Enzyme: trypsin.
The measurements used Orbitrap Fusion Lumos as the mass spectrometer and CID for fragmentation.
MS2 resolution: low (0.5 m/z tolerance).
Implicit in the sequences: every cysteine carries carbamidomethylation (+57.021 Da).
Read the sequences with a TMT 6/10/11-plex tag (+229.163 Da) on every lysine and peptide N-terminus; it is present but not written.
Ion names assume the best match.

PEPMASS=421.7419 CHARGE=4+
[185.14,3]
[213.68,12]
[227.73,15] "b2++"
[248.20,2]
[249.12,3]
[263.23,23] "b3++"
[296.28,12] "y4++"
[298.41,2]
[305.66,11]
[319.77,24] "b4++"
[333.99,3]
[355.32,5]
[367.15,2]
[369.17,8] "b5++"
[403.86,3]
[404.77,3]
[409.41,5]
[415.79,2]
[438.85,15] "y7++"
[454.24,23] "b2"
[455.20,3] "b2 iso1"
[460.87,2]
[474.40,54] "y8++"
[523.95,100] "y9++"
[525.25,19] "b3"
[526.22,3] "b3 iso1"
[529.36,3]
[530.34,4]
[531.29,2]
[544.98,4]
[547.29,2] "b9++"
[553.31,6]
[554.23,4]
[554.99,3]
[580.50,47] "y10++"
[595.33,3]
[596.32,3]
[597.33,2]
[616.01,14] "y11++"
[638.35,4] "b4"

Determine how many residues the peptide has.
The peptide is 13 residues long.

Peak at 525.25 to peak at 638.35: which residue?
A gap of 113.10 fits leucine or isoleucine (L/I), residue mass 113.08.

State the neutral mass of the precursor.
A neutral mass of 1682.938 Da follows from (m/z − 1.00728) × 4.

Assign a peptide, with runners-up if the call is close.
SHALVAGIDRYPR
Confidence: confident, 99%
Other possibilities: none

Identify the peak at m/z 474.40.
For m/z 474.40, the assignment is y8++: the last 8 residues (AGIDRYPR), charge 2+.

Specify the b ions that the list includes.
b2, b3, b4, b5 and b9.

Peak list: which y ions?
y4, y7, y8, y9, y10 and y11.

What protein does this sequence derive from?
Large ribosomal subunit protein eL27 (Rpl27, P61354), residues 39 to 51 (shared; other genes: 2).